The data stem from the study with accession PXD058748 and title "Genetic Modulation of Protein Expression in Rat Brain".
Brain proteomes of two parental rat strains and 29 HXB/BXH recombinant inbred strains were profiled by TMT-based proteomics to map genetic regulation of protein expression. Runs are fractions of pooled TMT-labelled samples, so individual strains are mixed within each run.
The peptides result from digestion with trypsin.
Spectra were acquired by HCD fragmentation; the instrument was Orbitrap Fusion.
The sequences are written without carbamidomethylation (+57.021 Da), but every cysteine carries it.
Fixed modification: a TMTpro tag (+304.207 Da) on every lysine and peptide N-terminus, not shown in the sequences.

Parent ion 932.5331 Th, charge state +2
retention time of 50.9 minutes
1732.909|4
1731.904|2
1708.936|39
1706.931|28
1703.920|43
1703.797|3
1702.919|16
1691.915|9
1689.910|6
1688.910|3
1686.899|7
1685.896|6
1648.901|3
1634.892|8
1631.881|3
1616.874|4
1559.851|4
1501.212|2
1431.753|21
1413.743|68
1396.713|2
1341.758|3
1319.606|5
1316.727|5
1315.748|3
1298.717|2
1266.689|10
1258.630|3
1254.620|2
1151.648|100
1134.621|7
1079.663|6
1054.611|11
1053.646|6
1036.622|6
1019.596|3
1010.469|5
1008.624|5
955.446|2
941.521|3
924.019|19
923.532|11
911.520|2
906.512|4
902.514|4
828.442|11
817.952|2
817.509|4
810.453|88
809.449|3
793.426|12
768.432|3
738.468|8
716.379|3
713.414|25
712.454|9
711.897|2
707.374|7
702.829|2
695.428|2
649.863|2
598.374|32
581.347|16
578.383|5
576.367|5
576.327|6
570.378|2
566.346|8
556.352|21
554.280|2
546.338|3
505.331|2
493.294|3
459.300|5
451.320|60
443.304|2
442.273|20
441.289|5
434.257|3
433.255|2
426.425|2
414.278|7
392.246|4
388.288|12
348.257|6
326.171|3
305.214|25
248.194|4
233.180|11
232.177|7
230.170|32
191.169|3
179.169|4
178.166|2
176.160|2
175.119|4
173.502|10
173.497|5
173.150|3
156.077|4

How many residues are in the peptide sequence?
10 residues in total.

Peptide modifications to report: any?
Negative.

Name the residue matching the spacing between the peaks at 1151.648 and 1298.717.
For a gap of 147.069, the match is phenylalanine (F), with residue mass 147.068.

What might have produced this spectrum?
HRPDLIDFDK - 99%

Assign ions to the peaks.
* 305.214 = intact tag
* 326.171 = int(PDL)
* 414.278 = a1
* 442.273 = b1
* 451.320 = y1
* 554.280 = int(PDLID)
* 566.346 = y2
* 570.378 = a2
* 576.327 = b7++
* 581.347 = b2-NH3
* 598.374 = b2
* 649.863 = b8++
* 695.428 = b3
* 707.374 = b9++
* 711.897 = y9++
* 713.414 = y3
* 793.426 = b4-NH3
* 810.453 = b4
* 828.442 = y4
* 906.512 = b5-NH3
* 923.532 = b5
* 924.019 = precursor-NH3++
* 941.521 = y5
* 1008.624 = a6
* 1019.596 = b6-NH3
* 1036.622 = b6
* 1054.611 = y6
* 1134.621 = b7-NH3
* 1151.648 = b7
* 1266.689 = y8
* 1298.717 = b8
* 1396.713 = b9-NH3
* 1413.743 = b9